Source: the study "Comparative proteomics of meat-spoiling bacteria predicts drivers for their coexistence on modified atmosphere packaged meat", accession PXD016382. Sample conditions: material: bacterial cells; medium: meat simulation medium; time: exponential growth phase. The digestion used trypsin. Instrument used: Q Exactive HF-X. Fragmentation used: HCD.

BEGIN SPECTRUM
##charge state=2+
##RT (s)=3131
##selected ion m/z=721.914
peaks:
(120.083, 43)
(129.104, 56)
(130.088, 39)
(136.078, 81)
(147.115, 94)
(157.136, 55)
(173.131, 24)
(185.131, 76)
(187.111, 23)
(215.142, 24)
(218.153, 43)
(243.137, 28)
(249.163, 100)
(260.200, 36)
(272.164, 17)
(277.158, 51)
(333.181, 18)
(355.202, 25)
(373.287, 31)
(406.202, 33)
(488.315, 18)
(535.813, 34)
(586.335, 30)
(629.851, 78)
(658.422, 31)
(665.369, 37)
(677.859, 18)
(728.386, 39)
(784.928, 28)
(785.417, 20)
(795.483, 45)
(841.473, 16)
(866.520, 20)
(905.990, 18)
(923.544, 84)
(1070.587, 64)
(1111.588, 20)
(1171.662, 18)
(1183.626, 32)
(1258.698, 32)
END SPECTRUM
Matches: {"LASTFGAHAVDLLK": "99%"}
Calculated mass: 1441.7929 Da
Matched intensity: 59%
Bonds covered: 12 of 13
Stretches of unproven order: A9-V10
Fragment annotation: 147.115 y1+, 260.200 y2+, 373.287 y3+, 488.315 y4+, 658.422 y6+, 795.483 y7+, 866.520 y8+, 923.544 y9+, 535.813 y10++, 1171.662 y11+, 586.335 y11++, 1258.698 y12+, 629.851 y12++, 665.369 y13++, 185.131 b2+, 272.164 b3+, 1183.626 b12+, 129.104 y1-H2O+, 130.088 y1-NH3+, 355.202 b4-H2O+, 157.136 a2+, 120.083 imm(F)